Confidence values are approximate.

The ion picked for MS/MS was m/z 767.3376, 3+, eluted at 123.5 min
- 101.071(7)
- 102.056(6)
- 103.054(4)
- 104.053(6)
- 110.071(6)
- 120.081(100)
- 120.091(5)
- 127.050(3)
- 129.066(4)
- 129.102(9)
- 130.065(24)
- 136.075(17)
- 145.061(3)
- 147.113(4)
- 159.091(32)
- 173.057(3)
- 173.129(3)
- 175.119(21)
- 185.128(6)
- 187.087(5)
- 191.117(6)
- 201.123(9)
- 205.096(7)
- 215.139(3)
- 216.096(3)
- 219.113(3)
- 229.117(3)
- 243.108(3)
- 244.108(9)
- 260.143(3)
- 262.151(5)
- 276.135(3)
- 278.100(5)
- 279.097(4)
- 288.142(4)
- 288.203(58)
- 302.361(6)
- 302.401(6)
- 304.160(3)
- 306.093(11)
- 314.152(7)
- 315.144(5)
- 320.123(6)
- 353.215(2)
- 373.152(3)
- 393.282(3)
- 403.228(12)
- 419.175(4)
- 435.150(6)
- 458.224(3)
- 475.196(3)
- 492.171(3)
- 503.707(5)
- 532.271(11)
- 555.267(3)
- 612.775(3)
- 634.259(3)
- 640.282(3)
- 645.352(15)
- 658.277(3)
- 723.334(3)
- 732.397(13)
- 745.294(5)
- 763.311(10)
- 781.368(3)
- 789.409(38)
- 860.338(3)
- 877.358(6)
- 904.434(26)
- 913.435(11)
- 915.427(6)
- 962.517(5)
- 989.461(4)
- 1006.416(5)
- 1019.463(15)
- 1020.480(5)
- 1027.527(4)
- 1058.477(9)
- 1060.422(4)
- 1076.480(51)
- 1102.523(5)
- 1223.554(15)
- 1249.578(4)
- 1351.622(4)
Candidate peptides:
1. MC(pam)INTEWGAFGDDGSLEDIR 0.70
Precursor neutral mass: 2298.991 Da
Peaks accounted for: 101.071: internal GA-28 | 102.056: E immonium | 104.053: M immonium | 120.081: F immonium | 127.050: internal GS-18 | 129.066: internal GA | 145.061: internal GS | 159.091: W immonium | 173.057: internal GD | 173.129: internal SL-28 | 175.119: y1 | 191.117: internal AF-28 | 201.123: internal SL | 205.096: internal FG | 216.096: internal NT | 219.113: internal AF | 229.117: internal DI | 244.108: internal WG | 260.143: internal C(pam)I-28 | 276.135: internal GAF | 278.100: a2 | 288.142: internal C(pam)I | 288.203: y2 | 306.093: b2 | 315.144: internal WGA | 320.123: internal FGD | 373.152: internal EWG | 403.228: y3 | 419.175: b3 | 435.150: internal FGDD | 458.224: internal INTE | 532.271: y4 | 634.259: b5 | 645.352: y5 | 732.397: y6 | 745.294: b6-18 | 763.311: b6 | 789.409: y7 | 904.434: y8 | 1006.416: b8 | 1019.463: y9 | 1020.480: y9 13C | 1058.477: y10-18 | 1060.422: b9-17 | 1076.480: y10 | 1223.554: y11 | 1351.622: y13

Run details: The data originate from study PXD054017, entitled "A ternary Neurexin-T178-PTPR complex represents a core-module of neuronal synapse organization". Organisms in this study: Mus musculus and Rattus norvegicus. Proteolysis was carried out with trypsin. For these spectra the fragmentation method was HCD.